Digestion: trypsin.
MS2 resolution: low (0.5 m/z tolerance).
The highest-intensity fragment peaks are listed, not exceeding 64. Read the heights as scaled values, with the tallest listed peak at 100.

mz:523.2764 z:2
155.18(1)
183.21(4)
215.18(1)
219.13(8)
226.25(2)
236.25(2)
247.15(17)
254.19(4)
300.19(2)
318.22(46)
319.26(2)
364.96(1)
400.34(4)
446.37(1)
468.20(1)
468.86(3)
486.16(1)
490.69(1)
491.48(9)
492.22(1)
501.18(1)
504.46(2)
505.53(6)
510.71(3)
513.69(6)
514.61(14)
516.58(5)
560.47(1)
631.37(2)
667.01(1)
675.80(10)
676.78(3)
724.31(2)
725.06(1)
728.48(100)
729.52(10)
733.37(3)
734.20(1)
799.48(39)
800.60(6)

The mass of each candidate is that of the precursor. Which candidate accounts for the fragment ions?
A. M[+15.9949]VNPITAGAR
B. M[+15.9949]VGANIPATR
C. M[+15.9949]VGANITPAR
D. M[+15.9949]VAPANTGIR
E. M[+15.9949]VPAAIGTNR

Candidate D. Matching the b and y ions to the spectrum gives 4 for A, 3 for B, 4 for C, 10 for D and 6 for E.

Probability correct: 0.99
Identified fragments: 219.13 -> a2, 247.15 -> b2, 300.19 -> b3-18, 318.22 -> b3, 400.34 -> y8^2, 514.61 -> p-18^2, 728.48 -> y7, 729.52 -> y7 iso1, 799.48 -> y8, 800.60 -> y8 iso1